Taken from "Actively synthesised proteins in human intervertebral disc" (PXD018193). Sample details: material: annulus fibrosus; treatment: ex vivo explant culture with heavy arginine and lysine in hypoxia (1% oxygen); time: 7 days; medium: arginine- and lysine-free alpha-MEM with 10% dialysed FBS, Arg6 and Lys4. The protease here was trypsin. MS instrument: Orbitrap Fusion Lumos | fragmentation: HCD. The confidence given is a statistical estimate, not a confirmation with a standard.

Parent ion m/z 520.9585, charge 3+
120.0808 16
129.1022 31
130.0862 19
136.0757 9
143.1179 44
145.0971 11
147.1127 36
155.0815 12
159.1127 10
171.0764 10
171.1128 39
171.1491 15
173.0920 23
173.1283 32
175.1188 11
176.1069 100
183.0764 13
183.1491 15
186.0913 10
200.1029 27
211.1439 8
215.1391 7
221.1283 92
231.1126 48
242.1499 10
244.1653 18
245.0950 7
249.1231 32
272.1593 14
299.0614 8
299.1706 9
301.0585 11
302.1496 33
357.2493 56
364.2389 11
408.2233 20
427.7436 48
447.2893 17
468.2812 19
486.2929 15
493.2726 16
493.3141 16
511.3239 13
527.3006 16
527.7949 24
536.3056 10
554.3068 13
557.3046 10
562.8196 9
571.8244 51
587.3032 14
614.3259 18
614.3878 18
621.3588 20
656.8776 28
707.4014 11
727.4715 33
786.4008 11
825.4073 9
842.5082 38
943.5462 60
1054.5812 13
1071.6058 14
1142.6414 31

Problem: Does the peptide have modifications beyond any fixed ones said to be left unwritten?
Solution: No, nothing to report.

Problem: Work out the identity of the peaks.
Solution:
120.08,imm F
129.10,y1-H2O
130.09,y1-NH3
143.12,int AV-CO
145.10,int TA-CO
147.11,y1
155.08,int TA-H2O
171.11,int AV
173.09,int TA
183.15,int PL-CO
200.10,int AQ
211.14,int PL
221.13,a2
231.11,b2-H2O
242.15,int AVA
249.12,b2
272.16,int TAV
299.17,int VAQ
302.15,b3-H2O
357.25,y3
364.24,y6(2+)
468.28,y4-H2O
486.29,y4
527.30,y9-H2O(2+)
527.79,y9-NH3(2+)
536.31,y9(2+)
562.82,y10-H2O(2+)
571.82,y10(2+)
614.39,y5
621.36,y11(2+)
656.88,y12(2+)
707.40,y13(2+)
727.47,y6
943.55,y8
1054.58,y9-NH3
1071.61,y9
1142.64,y10

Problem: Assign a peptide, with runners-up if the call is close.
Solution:
1. FTAVAQTDLKEPLK (0.99)